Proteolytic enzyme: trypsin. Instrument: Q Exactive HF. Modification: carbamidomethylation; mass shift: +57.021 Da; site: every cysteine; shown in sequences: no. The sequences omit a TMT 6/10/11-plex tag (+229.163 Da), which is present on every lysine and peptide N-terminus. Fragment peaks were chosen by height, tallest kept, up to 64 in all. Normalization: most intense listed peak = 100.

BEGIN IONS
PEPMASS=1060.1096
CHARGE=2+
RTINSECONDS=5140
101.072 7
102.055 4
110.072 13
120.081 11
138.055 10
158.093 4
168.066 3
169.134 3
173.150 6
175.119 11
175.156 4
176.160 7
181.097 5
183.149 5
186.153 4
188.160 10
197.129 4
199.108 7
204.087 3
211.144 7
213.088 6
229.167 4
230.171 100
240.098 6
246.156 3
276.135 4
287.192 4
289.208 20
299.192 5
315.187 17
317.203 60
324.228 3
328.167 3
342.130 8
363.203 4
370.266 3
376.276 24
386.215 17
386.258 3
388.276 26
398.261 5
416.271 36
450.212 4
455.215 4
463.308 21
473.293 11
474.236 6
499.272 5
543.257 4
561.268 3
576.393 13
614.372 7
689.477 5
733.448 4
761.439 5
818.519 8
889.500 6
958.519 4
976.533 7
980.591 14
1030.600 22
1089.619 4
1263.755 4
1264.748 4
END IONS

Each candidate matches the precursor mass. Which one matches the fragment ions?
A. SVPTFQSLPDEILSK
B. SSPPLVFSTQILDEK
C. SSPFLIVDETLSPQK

Answer: A
Looking at matched b and y ions, we get 13 for A, 3 for B and 3 for C.

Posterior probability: 0.99
Assigned peaks:
- 230.171: tag ion
- 317.203: b(1)
- 416.271: b(2)
- 388.276: a(2)
- 376.276: y(1)
- 1030.600: y(7)
- 463.308: y(2)
- 289.208: a(1)
- 576.393: y(3)
- 120.081: Imm-F
- 818.519: y(5)
- 342.130: int PDE
- 199.108: int PT
- 976.533: b(7)
- 211.144: int LP
- 101.072: Imm-Q
- 614.372: b(4)
- 213.088: int PD
- 889.500: b(6)
- 474.236: int PTFQ
- 183.149: int LP-28
- 398.261: b(2)-18
- 181.097: int PT-18
- 689.477: y(4)
- 761.439: b(5)
- 1089.619: b(8)
- 733.448: a(5)
- 276.135: int FQ
- 958.519: b(7)-18
- 455.215: int LPDE
- 197.129: int VP
- 102.055: Imm-E
- 561.268: int PTFQS
- 169.134: int VP-28